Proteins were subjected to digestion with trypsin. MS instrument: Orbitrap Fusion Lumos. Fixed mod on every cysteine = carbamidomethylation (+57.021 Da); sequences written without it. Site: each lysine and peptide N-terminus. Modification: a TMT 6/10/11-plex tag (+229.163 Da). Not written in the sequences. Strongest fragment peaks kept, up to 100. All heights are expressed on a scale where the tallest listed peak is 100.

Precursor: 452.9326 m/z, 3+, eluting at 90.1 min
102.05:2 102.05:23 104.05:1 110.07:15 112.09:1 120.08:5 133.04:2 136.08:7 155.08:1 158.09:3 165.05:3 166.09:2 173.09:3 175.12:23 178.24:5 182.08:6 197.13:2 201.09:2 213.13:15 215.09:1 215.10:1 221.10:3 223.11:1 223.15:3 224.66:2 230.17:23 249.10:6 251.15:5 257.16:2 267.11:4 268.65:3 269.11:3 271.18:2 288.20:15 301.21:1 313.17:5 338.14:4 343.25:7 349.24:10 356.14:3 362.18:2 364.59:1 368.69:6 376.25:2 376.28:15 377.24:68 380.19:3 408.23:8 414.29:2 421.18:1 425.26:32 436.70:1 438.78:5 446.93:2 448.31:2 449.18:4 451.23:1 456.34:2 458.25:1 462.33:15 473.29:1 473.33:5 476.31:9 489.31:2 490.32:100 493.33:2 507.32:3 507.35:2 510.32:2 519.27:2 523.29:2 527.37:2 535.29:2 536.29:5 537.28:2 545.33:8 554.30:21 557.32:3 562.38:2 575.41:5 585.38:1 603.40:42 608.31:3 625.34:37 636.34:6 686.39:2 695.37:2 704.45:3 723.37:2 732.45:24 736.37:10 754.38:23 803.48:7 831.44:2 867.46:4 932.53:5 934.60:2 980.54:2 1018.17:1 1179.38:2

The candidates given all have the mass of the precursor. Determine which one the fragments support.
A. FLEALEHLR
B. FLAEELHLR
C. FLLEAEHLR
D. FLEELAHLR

The answer is C, FLLEAEHLR.

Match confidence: 99%
Annotation: E immonium at 102.05, H immonium at 110.07, R-NH3 immonium at 112.09, F immonium at 120.08, y1-NH3 at 158.09, int EA-CO at 173.09, y1 at 175.12, int EA at 201.09, y3++ at 213.13, int HL-CO at 223.15, intact tag at 230.17, int EH-H2O at 249.10, int HL at 251.15, int EH at 267.11, y4-H2O++ at 268.65, y2-NH3 at 271.18, y2 at 288.20, y5++ at 313.17, int AEH at 338.14, a1 at 349.24, int EHL-H2O at 362.18, y6-H2O++ at 368.69, b1 at 377.24, int EHL at 380.19, y3-NH3 at 408.23, y3 at 425.26, precursor-H2O+++ at 446.93, int AEHL at 451.23, a2 at 462.33, b2 at 490.32, b7++ at 535.29, y4-H2O at 536.29, y4-NH3 at 537.28, y4 at 554.30, a3 at 575.41, b3 at 603.40, y5-NH3 at 608.31, y5 at 625.34, a4 at 704.45, b4 at 732.45, y6-H2O at 736.37, y6 at 754.38, b5 at 803.48, y7 at 867.46, b6 at 932.53, y8 at 980.54